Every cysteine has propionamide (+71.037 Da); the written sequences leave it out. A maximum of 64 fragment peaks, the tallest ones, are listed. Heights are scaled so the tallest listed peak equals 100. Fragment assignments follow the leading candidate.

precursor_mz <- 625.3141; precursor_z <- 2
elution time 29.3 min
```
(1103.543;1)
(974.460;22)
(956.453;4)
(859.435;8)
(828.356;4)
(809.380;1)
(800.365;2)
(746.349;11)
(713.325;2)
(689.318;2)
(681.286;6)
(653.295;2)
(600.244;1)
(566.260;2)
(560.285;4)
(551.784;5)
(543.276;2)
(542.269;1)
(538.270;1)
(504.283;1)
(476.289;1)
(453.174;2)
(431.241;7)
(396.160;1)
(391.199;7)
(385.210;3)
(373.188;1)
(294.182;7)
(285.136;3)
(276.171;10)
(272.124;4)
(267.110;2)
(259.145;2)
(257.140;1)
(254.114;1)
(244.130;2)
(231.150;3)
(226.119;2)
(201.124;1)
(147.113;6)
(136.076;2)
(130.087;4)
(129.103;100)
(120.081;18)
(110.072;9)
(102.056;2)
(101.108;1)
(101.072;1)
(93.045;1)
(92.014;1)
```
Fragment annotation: 147.113 is y1 | 294.182 is y2 | 431.241 is y3 | 560.285 is y4 | 746.349 is y6 | 859.435 is y7 | 974.460 is y8 | 551.784 is y9^2 | 276.171 is b2 | 391.199 is b3 | 504.283 is b4 | 956.453 is b8 | 129.103 is y1-H2O | 130.087 is y1-NH3 | 542.269 is y4-H2O | 259.145 is b2-NH3 | 373.188 is b3-H2O | 476.289 is a4 | 244.130 is KD internal | 257.140 is HF-CO internal | 267.110 is EH internal | 285.136 is HF internal | 453.174 is GEEH internal | 101.108 is imm(K) | 102.056 is imm(E) | 110.072 is imm(H) | 120.081 is imm(F)
Proposed peptide: FKDLGEEHFK
Assignment confidence: confident, 99%
Next best: -
Precursor mass error: -0.2 ppm
Matched intensity: 84%
Bond coverage: 8 of 9
Protein: Albumin (ALB, P02769)
Species: Bos taurus
Observed mass: 1248.614 Da
Stretches of unproven order: G5-E6

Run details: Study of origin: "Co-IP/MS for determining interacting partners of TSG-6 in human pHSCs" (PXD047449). The analysed material came from Homo sapiens. Recorded for this sample: material: primary hepatic stellate cells; treatment: vehicle (PBS); time: 1 h; extract: anti-His tag co-immunoprecipitation. Digestion enzyme: trypsin. Data were collected with HCD fragmentation on Orbitrap Fusion.